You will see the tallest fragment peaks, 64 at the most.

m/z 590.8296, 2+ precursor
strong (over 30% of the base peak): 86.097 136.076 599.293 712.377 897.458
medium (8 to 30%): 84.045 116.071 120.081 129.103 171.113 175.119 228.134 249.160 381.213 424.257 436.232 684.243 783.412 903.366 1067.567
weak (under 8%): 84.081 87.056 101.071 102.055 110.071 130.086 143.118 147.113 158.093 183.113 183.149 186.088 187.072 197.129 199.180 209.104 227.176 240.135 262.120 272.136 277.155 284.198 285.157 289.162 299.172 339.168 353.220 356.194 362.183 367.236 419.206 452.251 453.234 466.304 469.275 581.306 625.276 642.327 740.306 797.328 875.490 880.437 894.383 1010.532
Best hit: LGLNALYFNR
Confidence: near certain, 99%
Chemical formula: C55H85N15O14; Precursor error: +3.9 ppm; Share of listed intensity explained: 71%; Observed mass: 1179.645 Da; Stretches of unproven order: none
Peak labels:
mz,ion
175.119,y1
289.162,y2
436.232,y3
599.293,y4
712.377,y5
783.412,y6
897.458,y7
1010.532,y8
1067.567,y9
171.113,b2
284.198,b3
469.275,b5
158.093,y1-NH3
272.136,y2-NH3
419.206,y3-NH3
880.437,y7-NH3
381.213,b4-NH3
452.251,b5-NH3
143.118,a2
186.088,int. NA
228.134,int. LN
249.160,int. LY-CO
262.120,int. FN
277.155,int. LY
285.157,int. GLN
299.172,int. LNA
356.194,int. GLNA
86.097,imm. L/I
87.056,imm. N
120.081,imm. F
136.076,imm. Y

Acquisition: The sample under study is from Maribacter sp. MAR_2009_72. Sample details: strain: MAR_2009_72 (DSM 29384); material: cells; medium: HaHa_100V with 0.3 g/L casamino acids; treatment: galactose; dose: 2 g/L; time: harvest at OD600 0.25. Cleavage enzyme: trypsin. The spectra come from Q Exactive HF, and fragmentation was by HCD.